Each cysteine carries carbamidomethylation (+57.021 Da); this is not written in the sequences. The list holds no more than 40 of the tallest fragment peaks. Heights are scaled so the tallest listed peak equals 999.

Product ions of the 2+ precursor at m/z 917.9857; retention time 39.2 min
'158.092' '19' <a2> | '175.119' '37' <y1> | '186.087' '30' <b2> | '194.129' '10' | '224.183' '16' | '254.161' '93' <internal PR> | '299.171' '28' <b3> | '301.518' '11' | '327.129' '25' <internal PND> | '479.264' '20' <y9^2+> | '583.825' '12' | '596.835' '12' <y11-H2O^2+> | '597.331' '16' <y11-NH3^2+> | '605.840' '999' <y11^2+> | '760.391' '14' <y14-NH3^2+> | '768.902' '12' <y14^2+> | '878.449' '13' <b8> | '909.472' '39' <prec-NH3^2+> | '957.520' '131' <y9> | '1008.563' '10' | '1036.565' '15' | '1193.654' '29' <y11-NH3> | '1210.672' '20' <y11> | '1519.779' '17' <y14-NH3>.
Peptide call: NAIPNDPRPPMVTSGLR (90%)
Monoisotopic mass: 1833.9520 Da
Share of listed intensity explained: 95%
Bond coverage: 5 of 16
Source protein: Serine hydroxymethyltransferase (glyA, A0ABY6IGY8)
Organism: Streptomyces peucetius

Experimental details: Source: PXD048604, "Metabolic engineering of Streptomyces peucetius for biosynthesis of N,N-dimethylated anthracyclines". The sample derives from Streptomyces peucetius subsp. caesius. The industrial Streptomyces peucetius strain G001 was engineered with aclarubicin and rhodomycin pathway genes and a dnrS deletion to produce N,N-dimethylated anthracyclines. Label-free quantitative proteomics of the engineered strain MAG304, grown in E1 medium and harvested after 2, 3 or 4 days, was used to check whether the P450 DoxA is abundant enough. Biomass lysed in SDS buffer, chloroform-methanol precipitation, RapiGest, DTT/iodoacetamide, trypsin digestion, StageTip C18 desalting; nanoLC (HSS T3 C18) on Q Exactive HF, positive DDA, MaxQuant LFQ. For digestion, trypsin was used. Fragmentation by HCD; spectra measured on Q Exactive HF.